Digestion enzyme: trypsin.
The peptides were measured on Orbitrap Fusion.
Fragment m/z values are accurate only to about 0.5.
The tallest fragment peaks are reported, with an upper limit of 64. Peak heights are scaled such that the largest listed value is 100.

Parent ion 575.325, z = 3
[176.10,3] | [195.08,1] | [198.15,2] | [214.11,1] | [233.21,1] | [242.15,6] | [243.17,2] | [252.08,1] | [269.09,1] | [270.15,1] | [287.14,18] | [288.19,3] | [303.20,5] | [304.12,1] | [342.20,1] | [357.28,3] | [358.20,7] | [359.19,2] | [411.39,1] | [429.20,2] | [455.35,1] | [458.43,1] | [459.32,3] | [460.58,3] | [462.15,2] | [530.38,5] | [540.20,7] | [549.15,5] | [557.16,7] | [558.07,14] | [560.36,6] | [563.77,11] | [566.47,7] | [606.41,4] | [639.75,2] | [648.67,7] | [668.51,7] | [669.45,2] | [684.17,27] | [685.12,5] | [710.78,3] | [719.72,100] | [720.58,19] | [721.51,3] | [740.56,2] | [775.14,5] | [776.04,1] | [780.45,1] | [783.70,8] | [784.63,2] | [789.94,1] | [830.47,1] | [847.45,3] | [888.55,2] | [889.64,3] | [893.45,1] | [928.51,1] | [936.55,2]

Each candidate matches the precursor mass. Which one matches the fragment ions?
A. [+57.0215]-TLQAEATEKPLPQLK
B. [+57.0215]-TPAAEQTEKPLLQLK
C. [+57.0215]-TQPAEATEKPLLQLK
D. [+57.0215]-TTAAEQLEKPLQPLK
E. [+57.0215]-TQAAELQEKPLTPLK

E.

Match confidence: 0.85
What each peak is: 719.72 = y13²⁺; 684.17 = y12²⁺; 287.14 = b2; 558.07 = b5; 783.70 = y14²⁺; 540.20 = b5-H2O; 358.20 = b3; 648.67 = y11²⁺; 668.51 = y6; 242.15 = y2-H2O; 357.28 = y3; 429.20 = b4; 669.45 = y6 isotope; 359.19 = b3 isotope